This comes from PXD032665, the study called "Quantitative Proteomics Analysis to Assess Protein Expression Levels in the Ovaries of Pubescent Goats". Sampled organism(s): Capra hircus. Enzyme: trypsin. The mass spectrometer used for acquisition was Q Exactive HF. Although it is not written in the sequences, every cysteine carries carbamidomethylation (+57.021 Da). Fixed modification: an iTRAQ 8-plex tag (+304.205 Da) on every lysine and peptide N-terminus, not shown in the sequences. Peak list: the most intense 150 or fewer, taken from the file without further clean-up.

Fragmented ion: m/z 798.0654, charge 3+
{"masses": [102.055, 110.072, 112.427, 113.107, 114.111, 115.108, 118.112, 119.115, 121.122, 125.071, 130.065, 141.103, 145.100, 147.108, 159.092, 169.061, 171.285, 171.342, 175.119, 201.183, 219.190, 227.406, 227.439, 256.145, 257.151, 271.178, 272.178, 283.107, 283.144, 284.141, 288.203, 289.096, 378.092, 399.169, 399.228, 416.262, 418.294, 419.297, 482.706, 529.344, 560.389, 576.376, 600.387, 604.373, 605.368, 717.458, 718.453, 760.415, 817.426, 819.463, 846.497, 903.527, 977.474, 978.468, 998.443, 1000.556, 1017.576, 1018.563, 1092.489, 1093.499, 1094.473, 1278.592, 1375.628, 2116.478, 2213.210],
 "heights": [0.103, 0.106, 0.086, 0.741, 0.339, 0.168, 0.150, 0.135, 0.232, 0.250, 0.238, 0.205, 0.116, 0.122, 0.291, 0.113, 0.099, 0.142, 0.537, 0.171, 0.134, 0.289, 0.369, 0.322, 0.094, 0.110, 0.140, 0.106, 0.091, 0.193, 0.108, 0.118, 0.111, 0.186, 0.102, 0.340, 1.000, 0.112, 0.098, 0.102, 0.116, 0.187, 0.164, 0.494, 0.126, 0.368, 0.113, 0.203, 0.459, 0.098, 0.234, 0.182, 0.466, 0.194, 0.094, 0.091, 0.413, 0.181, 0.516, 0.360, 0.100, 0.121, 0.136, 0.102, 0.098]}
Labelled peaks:
- 175.119: y1 +R
- 288.203: y2 +L
- 416.262: y4 +GA
- 529.344: y5 +L
- 600.387: y6 +A
- 760.415: y7 +C
- 817.426: y8 +G
- 977.474: y9 +C
- 1092.489: y10 +D
- 1278.592: y11 +W
- 1375.628: y12 +P
- 418.294: b1 +L
- 604.373: b2 +W
- 717.458: b3 +L
- 846.497: b4 +E
- 903.527: b5 +G
- 1017.576: b6 +N
- 271.178: y2-NH3
- 399.228: y4-NH3
- 1000.556: b6-NH3
- 576.376: a2
- 256.145: internal-PW-CO
- 284.141: internal-PW
- 289.096: internal-GCA
- 378.092: internal-CGC
- 399.169: internal-PWD
- 102.055: immonium E
- 159.092: immonium W
- 113.107: reporter ion
- 114.111: reporter ion
- 115.108: reporter ion
- 118.112: reporter ion
- 119.115: reporter ion
- 121.122: reporter ion
- 419.297: b1 M+1
- 1093.499: y10 M+1
Best match: LWLEGNPWDCGCALGALR 99%
Calculated mass: 2391.1771 Da
Share of listed intensity explained: 70%
Bonds covered: 16 of 17
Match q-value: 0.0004
Measured neutral mass: 2391.174 Da
Order not fixed by the main ion series: G15-A16